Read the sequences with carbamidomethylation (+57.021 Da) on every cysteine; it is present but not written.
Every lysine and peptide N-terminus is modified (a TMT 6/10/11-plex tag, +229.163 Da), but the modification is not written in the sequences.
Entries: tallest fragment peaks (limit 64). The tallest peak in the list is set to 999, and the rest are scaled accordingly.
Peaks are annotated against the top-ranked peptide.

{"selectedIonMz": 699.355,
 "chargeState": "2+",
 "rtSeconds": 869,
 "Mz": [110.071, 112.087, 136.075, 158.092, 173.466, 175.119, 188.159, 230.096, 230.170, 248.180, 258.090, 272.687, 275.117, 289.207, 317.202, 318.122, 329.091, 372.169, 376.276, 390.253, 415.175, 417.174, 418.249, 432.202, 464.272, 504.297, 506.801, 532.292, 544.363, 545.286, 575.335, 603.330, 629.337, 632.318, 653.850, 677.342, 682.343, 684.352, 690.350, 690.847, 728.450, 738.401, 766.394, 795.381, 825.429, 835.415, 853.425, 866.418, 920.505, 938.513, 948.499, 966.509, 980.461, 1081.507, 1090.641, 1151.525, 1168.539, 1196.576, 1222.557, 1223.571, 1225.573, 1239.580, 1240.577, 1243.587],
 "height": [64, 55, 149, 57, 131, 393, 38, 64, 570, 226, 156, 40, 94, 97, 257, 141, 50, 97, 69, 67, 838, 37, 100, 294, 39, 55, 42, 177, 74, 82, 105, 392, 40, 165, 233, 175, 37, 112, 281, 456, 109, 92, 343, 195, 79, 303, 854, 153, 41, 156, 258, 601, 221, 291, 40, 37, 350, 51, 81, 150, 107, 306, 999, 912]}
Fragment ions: 175.119 is y1, 432.202 is y3, 545.286 is y4, 632.318 is y5, 795.381 is y6, 866.418 is y7, 980.461 is y8, 1081.507 is y9, 317.202 is b1, 418.249 is b2, 532.292 is b3, 603.330 is b4, 766.394 is b5, 853.425 is b6, 966.509 is b7, 158.092 is y1-NH3, 318.122 is y2-NH3, 415.175 is y3-NH3, 835.415 is b6-H2O, 948.499 is b7-H2O, 289.207 is a1, 390.253 is a2, 504.297 is a3, 575.335 is a4, 738.401 is a5, 825.429 is a6, 938.513 is a7, 690.350 is p-H2O²⁺, 690.847 is p-NH3²⁺, 230.096 is int. PC-CO, 258.090 is int. PC, 112.087 is R-NH3 immonium, 136.075 is Y immonium, 230.170 is cleaved tag
Best candidate: STNAYSLPCR - firm
PTMs: only the fixed ones
Monoisotopic mass: 1396.6972 Da
Bonds covered: 8 of 9
Taxon: Chaetomium thermophilum
Precursor neutral mass: 1396.695 Da
Order not fixed by the main ion series: P8-C9

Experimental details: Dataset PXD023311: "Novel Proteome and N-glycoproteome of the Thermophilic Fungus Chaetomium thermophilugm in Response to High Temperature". Sample origin: Thermochaetoides thermophila. Sample conditions: strain: CGMCC 3.17990; material: mycelium; medium: CCM medium; time: 3 days growth; temperature: 30, 50 and 55 °C mixed in one TMT set; fraction: 15. The peptides come from proteins digested with trypsin. MS instrument: Q Exactive Plus | fragmentation: HCD.